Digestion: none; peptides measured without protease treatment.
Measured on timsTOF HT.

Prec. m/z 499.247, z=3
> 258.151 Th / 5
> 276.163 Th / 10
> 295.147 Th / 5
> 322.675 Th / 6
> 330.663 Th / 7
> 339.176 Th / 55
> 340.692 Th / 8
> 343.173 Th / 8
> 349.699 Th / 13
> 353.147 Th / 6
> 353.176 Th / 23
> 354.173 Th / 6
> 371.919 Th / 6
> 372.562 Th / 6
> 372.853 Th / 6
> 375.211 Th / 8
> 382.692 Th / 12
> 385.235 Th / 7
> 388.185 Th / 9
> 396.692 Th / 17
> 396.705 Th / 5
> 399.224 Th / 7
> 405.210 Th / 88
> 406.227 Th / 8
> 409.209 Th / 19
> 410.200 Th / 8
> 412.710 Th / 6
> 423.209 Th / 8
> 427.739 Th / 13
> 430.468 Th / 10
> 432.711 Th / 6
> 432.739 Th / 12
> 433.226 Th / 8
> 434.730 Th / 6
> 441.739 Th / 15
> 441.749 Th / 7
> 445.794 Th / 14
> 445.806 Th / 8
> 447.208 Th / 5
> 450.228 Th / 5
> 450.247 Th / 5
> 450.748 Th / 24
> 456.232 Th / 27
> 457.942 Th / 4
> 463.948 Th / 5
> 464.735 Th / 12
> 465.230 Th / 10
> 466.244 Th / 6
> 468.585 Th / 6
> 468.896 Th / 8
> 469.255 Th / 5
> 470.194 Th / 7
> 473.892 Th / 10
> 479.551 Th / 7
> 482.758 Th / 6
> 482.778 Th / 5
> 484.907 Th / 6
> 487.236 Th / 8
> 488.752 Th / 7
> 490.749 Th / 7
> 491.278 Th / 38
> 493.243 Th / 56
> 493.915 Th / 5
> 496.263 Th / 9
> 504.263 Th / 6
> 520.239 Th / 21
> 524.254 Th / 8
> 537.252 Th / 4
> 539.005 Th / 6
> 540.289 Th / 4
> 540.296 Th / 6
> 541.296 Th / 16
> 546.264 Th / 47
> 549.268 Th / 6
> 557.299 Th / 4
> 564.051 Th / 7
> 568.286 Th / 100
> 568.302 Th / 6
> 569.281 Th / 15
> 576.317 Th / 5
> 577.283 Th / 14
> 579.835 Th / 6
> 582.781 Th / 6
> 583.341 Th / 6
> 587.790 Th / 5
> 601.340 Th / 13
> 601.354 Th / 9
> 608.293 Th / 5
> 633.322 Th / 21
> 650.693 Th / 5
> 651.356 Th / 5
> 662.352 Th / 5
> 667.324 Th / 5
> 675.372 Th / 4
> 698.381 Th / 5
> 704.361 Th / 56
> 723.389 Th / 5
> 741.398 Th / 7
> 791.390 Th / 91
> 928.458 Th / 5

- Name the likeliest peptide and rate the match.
  GREPGAHSALDTRE (confident)

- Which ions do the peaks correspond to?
  405.210 (y_3+); 520.239 (y_4+); 633.322 (y_5+); 704.361 (y_6+); 791.390 (y_7+); 928.458 (y_8+); 464.735 (y_8++); 577.283 (y_11++); 343.173 (b_3+); 568.286 (b_6+); 353.176 (b_7++); 396.692 (b_8++); 488.752 (b_10++); 546.264 (b_11++); 388.185 (y_3-NH3+); 423.209 (b_9-H2O++); 587.790 (b_12-H2O++); 540.289 (a_6+); 493.243 (precursor-H2O+++)